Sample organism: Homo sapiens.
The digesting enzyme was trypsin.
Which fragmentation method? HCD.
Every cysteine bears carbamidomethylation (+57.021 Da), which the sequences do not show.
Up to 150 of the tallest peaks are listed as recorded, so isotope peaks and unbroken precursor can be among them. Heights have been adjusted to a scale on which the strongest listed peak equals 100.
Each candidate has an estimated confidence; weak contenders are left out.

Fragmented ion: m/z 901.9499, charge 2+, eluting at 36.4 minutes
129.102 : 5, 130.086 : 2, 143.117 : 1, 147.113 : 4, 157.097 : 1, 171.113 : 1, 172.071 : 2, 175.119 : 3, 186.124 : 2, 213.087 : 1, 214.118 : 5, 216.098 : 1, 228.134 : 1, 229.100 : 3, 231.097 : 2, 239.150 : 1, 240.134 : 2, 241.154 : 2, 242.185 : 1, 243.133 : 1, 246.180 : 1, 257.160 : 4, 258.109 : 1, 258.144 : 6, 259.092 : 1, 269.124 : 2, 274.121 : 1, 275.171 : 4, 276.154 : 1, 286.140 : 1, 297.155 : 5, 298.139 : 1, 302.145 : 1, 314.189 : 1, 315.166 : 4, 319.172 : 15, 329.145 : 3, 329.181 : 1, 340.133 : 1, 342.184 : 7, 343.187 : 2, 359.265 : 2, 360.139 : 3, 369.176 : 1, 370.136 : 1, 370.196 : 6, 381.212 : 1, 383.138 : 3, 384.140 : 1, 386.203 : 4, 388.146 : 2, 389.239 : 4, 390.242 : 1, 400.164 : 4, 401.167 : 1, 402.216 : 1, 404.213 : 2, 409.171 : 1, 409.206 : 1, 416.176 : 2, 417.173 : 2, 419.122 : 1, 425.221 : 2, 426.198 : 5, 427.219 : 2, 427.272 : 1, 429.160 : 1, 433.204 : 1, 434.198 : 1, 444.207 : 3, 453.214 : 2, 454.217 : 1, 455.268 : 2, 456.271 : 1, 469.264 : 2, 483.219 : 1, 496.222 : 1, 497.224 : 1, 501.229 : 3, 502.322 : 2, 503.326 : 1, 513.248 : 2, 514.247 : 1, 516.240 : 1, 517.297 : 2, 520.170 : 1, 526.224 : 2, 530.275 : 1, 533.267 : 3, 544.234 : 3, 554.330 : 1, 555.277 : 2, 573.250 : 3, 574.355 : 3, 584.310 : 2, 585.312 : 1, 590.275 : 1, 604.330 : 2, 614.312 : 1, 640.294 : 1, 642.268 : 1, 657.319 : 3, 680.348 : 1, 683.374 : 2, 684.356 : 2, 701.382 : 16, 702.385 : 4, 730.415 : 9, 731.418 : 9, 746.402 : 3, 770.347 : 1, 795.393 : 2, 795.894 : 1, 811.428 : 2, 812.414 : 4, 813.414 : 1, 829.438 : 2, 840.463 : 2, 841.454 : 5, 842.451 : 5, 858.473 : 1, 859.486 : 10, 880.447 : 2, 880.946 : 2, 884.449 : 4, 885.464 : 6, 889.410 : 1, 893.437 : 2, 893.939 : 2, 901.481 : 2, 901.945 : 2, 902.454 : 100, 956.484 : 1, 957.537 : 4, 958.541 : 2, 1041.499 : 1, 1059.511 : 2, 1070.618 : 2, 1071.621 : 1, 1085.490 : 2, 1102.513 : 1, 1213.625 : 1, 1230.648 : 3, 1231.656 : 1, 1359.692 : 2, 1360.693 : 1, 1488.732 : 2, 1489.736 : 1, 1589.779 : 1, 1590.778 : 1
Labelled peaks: 147.113 is y1; 275.171 is y2; 404.213 is y3; 517.297 is y4; 604.330 is y5; 701.382 is y6; 829.438 is y7; 957.537 is y8; 1070.618 is y9; 1230.648 is y10; 1359.692 is y11; 680.348 is y11^2; 1488.732 is y12; 1589.779 is y13; 795.393 is y13^2; 214.118 is b2; 315.166 is b3; 444.207 is b4; 573.250 is b5; 1102.513 is b9; 129.102 is y1-18; 130.086 is y1-17; 257.160 is y2-18; 258.144 is y2-17; 386.203 is y3-18; 683.374 is y6-18; 684.356 is y6-17; 811.428 is y7-18; 812.414 is y7-17; 1213.625 is y10-17; 297.155 is b3-18; 426.198 is b4-18; 1085.490 is b9-17; 186.124 is a2; 893.437 is precursor-17^2; 901.945 is precursor^2; 360.139 is internal-TEE; 402.216 is internal-CLK; 419.122 is internal-EEC; 427.219 is internal-PSLE; 520.170 is internal-TEEC; 530.275 is internal-CLKQ; 555.277 is internal-PSLEQ; 702.385 is y6 13C; 795.894 is y13^2 13C; 813.414 is y7-17 13C; 893.939 is precursor-17^2 13C; 958.541 is y8 13C; 1071.621 is y9 13C; 1231.656 is y10 13C; 1360.693 is y11 13C; 1489.736 is y12 13C; 1590.778 is y13 13C
Best hit: [Carbamyl]-GITEECLKQPSLEQK
Assignment confidence: 99%
Chemical formula: C75H127N21O28S | Calculated mass: 1801.8880 Da | Precursor error: -1.5 ppm | Backbone bonds with an ion: 13 of 14 | Protein match: Apoptotic chromatin condensation inducer in the nucleus (ACIN1, Q9UKV3) | Taxon: Homo sapiens | Order taken from the database: G1-I2